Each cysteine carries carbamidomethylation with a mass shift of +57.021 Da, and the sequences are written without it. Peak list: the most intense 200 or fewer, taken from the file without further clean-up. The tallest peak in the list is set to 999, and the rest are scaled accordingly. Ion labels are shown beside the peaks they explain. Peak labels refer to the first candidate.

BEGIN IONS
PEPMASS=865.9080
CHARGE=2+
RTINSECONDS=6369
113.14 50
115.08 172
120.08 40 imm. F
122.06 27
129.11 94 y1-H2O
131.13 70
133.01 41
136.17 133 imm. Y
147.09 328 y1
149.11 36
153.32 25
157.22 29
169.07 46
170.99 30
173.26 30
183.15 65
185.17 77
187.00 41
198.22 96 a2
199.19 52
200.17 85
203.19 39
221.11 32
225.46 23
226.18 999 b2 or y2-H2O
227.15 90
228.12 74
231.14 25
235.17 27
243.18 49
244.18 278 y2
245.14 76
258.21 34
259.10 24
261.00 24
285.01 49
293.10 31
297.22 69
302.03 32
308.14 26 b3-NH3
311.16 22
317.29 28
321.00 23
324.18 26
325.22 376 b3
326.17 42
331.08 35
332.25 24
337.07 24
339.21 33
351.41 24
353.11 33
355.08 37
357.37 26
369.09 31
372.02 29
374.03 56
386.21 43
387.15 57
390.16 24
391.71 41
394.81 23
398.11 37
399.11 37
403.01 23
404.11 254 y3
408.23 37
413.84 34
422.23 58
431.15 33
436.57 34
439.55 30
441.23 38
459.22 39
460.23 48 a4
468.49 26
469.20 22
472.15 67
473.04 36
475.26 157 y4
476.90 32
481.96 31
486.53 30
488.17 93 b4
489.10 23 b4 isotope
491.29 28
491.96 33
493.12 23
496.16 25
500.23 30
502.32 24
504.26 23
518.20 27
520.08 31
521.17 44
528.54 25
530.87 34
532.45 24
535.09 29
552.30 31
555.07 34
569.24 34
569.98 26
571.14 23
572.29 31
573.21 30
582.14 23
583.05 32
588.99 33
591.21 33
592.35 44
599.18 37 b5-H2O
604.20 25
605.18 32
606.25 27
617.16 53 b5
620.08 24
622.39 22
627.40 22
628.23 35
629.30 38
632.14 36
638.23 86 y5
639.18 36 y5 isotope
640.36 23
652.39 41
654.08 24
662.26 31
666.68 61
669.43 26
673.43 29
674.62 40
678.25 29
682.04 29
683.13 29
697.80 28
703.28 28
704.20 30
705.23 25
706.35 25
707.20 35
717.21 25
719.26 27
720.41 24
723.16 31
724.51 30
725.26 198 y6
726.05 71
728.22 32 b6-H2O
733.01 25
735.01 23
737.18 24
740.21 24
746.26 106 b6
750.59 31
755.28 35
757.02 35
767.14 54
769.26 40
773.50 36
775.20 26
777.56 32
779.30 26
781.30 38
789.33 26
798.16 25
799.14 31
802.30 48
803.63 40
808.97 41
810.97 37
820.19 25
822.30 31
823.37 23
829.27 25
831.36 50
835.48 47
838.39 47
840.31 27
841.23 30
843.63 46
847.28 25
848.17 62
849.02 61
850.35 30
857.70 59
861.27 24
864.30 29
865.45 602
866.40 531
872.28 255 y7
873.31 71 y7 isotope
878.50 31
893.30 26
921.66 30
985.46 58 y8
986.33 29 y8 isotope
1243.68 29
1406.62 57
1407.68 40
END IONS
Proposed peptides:
1. PQVYEELFSYACPK (almost certain)
Molecular formula: C80H115N17O24S | Intensity explained: 35% | Organism: Mus musculus | Neutral mass: 1729.801 Da | Termini: one end was not made by the enzyme | Residues the ladder does not order: P1-V3

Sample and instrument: Sample organism: Mus musculus. Experimental condition: material: foetal testis; time: embryonic day 16.5; genotype: wild type; treatment: benzonase; extract: anti-HA immunoprecipitation. Proteolytic enzyme: trypsin. These are HCD spectra acquired on Orbitrap Fusion Lumos. The fragment scans are low resolution (about ±0.5 m/z).